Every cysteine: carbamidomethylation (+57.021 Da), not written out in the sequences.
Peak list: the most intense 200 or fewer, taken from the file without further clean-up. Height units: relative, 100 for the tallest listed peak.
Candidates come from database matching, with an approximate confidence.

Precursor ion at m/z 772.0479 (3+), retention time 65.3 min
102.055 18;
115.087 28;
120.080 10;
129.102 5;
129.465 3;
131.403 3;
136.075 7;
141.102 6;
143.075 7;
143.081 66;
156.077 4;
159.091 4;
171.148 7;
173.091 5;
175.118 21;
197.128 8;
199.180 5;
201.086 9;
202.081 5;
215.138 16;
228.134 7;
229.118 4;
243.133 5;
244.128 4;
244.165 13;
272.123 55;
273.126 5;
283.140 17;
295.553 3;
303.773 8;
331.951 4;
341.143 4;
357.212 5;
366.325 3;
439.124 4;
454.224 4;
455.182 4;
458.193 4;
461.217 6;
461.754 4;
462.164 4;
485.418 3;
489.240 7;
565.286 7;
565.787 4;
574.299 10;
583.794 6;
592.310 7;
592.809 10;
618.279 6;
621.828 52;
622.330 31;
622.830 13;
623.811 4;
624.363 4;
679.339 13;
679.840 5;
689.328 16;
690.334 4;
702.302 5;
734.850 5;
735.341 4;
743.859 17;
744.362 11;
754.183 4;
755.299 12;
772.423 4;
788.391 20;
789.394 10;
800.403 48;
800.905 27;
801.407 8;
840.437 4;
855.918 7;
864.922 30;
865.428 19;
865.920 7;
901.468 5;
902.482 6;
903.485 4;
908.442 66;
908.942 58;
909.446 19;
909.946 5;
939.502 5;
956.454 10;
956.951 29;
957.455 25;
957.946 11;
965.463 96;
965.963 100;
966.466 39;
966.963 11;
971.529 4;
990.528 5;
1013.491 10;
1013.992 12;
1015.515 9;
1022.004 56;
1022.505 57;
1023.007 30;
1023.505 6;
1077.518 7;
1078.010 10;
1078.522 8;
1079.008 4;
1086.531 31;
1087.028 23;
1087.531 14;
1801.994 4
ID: AAELNSELEDLRNQLEQADR
Confidence in the match: 99%
Elemental formula: C94H156N30O38 | Calculated mass: 2313.1197 Da | Mass error: +0.9 ppm | Explained intensity: 78% | Cleavages seen: 13 of 19 | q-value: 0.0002 | Protein match: Myosin heavy chain, striated muscle-like isoform X1 (LOC116299520, A0A6P8IE54) | Position in protein: 1668-1687 | Residues whose order the peaks leave open: R12-L15, Q17-D19
Ions assigned: imm(E) at 102.06, a2 at 115.09, b2 at 143.08, internal AE-28 at 173.09, y1 at 175.12, internal AE at 201.09, internal NS at 202.08, internal EL-28 at 215.14, internal LN at 228.13, internal DL at 229.12, internal EL at 243.13, a3 at 244.13, b3 at 272.12, b3 isotope at 273.13, y4 at 489.24, y9^2+ at 565.29, y9^2+ isotope at 565.79, y5 at 618.28, y10^2+ at 621.83, y10^2+ isotope at 622.33, y10^2+ 2nd isotope at 622.83, y11^2+ at 679.34, y11^2+ isotope at 679.84, y12-18^2+ at 734.85, y12^2+ at 743.86, y12^2+ isotope at 744.36, y13^2+ at 800.40, y13^2+ isotope at 800.91, y13^2+ 2nd isotope at 801.41, y14-18^2+ at 855.92, y14^2+ at 864.92, y14^2+ isotope at 865.43, y15^2+ at 908.44, y15^2+ isotope at 908.94, y15^2+ 2nd isotope at 909.45, y15^2+ 3rd isotope at 909.95, y16-17^2+ at 956.95, y16-17^2+ isotope at 957.46, y16^2+ at 965.46, y16^2+ isotope at 965.96, y16^2+ 2nd isotope at 966.47, y16^2+ 3rd isotope at 966.96, y17-17^2+ at 1013.49, y17-17^2+ isotope at 1013.99, y17^2+ at 1022.00, y17^2+ isotope at 1022.51, y17^2+ 2nd isotope at 1023.01, y17^2+ 3rd isotope at 1023.51, y18-18^2+ at 1077.52, y18-17^2+ at 1078.01, y18^2+ at 1086.53, y18^2+ isotope at 1087.03, y18^2+ 2nd isotope at 1087.53

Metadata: The analysed material came from Actinia fragacea. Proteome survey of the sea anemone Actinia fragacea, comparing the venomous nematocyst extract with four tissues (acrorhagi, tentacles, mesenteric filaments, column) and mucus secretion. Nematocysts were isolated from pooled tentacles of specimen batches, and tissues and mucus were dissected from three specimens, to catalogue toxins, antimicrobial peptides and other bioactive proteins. Recorded for this sample: extract: SDT buffer protein extract, trypsin digest. Proteins were subjected to digestion with trypsin. The peptides were measured on Q Exactive HF.